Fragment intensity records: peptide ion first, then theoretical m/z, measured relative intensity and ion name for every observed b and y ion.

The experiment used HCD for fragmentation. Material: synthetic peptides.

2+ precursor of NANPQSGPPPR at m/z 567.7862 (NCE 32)
- [186.09, 0.34] [b2]
- [300.13, 0.13] [b3]
- [369.22, 0.04] [y3]
- [418.22, 0.31] [y8(2+)]
- [466.28, 0.21] [y4]
- [475.25, 0.05] [y9(2+)]
- [523.30, 0.13] [y5]
- [610.33, 0.36] [y6]
- [738.39, 0.09] [y7]
- [835.44, 1.00] [y8]
- [949.48, 0.19] [y9]

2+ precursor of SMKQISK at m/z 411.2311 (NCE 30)
- [147.11, 0.30] [y1]
- [219.08, 0.14] [b2]
- [234.14, 0.33] [y2]
- [302.19, 0.22] [y5(2+)]
- [347.17, 0.06] [b3]
- [347.23, 0.17] [y3]
- [367.72, 0.31] [y6(2+)]
- [475.23, 0.14] [b4]
- [475.29, 0.26] [y4]
- [588.32, 0.13] [b5]
- [603.38, 1.00] [y5]
- [675.35, 0.05] [b6]
- [734.42, 0.07] [y6]

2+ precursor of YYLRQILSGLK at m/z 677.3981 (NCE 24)
- [147.11, 0.99] [y1]
- [260.20, 0.26] [y2]
- [317.22, 0.45] [y3]
- [327.13, 0.21] [b2]
- [404.25, 0.70] [y4]
- [475.78, 0.05] [b7(2+)]
- [514.33, 0.11] [y9(2+)]
- [517.33, 0.31] [y5]
- [519.29, 0.05] [b8(2+)]
- [547.80, 0.26] [b9(2+)]
- [595.87, 0.11] [y10(2+)]
- [596.32, 0.13] [b4]
- [604.35, 0.11] [b10(2+)]
- [630.42, 0.08] [y6]
- [724.38, 0.06] [b5]
- [758.48, 0.13] [y7]
- [837.46, 0.28] [b6]
- [914.58, 0.04] [y8]
- [950.55, 0.53] [b7]
- [1027.66, 0.13] [y9]
- [1037.58, 0.32] [b8]
- [1094.60, 0.56] [b9]
- [1207.68, 1.00] [b10]

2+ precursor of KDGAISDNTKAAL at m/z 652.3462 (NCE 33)
- [132.10, 0.21] [y1]
- [203.14, 0.21] [y2]
- [244.13, 0.51] [b2]
- [274.18, 0.08] [y3]
- [301.15, 0.08] [b3]
- [372.19, 0.21] [b4]
- [402.27, 0.23] [y4]
- [451.71, 0.05] [b9(2+)]
- [485.27, 0.51] [b5]
- [503.32, 0.08] [y5]
- [515.76, 0.13] [b10(2+)]
- [551.28, 1.00] [b11(2+)]
- [572.30, 0.13] [b6]
- [586.80, 0.59] [b12(2+)]
- [687.33, 0.23] [b7]
- [732.39, 0.05] [y7]
- [801.37, 0.26] [b8]
- [819.42, 0.21] [y8]
- [902.42, 0.46] [b9]
- [932.50, 0.08] [y9]
- [1030.52, 0.15] [b10]
- [1060.56, 0.10] [y11]
- [1101.55, 0.03] [b11]
- [1175.59, 0.08] [y12]